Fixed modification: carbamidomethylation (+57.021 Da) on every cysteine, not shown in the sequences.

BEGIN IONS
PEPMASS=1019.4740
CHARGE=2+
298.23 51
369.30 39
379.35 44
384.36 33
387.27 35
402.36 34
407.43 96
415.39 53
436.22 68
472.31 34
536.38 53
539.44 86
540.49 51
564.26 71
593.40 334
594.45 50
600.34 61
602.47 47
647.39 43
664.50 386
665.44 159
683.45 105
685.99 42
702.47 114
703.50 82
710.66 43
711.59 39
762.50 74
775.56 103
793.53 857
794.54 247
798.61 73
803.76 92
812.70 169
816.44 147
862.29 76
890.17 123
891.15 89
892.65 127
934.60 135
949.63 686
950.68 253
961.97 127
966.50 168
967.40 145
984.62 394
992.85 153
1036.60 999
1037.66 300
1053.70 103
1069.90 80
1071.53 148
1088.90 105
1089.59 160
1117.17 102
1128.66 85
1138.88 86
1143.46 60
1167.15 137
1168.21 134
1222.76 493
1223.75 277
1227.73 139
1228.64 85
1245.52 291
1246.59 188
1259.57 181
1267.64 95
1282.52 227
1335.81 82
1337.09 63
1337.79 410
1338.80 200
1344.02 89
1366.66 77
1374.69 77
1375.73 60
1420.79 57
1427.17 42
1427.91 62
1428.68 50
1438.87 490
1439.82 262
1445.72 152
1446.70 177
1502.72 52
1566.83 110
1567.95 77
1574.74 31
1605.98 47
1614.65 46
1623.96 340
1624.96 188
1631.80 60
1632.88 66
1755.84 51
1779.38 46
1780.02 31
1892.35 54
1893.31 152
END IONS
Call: [+42.0106]-ESGVGQTDWSGVEAGEFLK (favoured, 80%)
Measured neutral mass: 2036.933 Da
Identified fragments: 298.23 = b3-H2O; 387.27 = a4; 407.43 = y3; 415.39 = b4; 472.31 = b5; 536.38 = y4; 593.40 = y5; 594.45 = y5 isotope; 600.34 = b6; 647.39 = y6-NH3; 664.50 = y6; 665.44 = y6 isotope; 683.45 = b7-H2O; 775.56 = y7-H2O; 793.53 = y7; 794.54 = y7 isotope; 812.70 = y15^2+; 816.44 = b8; 892.65 = y8; 949.63 = y9; 950.68 = y9 isotope; 984.62 = b9-H2O; 1036.60 = y10; 1037.66 = y10 isotope; 1071.53 = b10-H2O; 1089.59 = b10; 1128.66 = b11-H2O; 1222.76 = y11; 1223.75 = y11 isotope; 1227.73 = b12-H2O; 1245.52 = b12; 1246.59 = b12 isotope; 1337.79 = y12; 1338.80 = y12 isotope; 1374.69 = b13; 1375.73 = b13 isotope; 1420.79 = y13-H2O; 1438.87 = y13; 1439.82 = y13 isotope; 1445.72 = b14; 1502.72 = b15; 1566.83 = y14; 1567.95 = y14 isotope; 1605.98 = y15-H2O; 1623.96 = y15; 1624.96 = y15 isotope; 1631.80 = b16; 1632.88 = b16 isotope; 1780.02 = y17

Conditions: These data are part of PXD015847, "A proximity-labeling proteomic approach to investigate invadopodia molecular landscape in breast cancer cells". Species: Homo sapiens. BioID proximity biotinylation was used to map the in-cell neighbours of the invadopodia protein Tks5 in MDA-MB-231 breast cancer cells seeded on gelatin. Biotinylated proteins captured from cells expressing full-length Tks5-BirA*, PX-domain-deleted Tks5-BirA* (short form, not localized to invadopodia) or BirA* alone were compared by label-free quantification, with biological duplicates each injected three times. Experimental condition: strain: MDA-MB-231; material: cells; extract: avidin pulldown of biotinylated proteins. Digestion of the proteins employed trypsin. The instrument used was LTQ Orbitrap Velos. Fragments were measured at unit resolution, so match them within 0.5 m/z.